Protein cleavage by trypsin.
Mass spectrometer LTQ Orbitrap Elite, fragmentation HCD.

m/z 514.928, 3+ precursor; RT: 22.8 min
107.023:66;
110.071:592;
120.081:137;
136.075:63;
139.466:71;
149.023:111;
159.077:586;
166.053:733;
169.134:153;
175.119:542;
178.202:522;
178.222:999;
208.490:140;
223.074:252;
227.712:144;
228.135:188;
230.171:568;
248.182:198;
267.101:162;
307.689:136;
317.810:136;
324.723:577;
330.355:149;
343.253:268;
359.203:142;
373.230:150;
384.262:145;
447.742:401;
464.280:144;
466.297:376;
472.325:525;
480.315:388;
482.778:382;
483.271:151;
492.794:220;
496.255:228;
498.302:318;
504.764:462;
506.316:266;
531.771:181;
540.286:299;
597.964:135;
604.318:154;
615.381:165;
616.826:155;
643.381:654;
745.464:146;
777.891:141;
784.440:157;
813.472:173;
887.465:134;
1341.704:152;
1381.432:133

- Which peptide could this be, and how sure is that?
  [TMT6plex]-LYHHNNAQLGM[Oxidation] (prob. 0.99)

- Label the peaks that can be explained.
  imm H at 110.071, imm Y at 136.075, y2-CH4SO at 159.077, y1 at 166.053, y2 at 223.074, intact tag at 230.171, b1 at 343.253, b5(2+) at 447.742, b6-NH3(2+) at 496.255, b6(2+) at 504.764, b2 at 506.316, b7-NH3(2+) at 531.771, b7(2+) at 540.286, b8(2+) at 604.318, a3 at 615.381, b3 at 643.381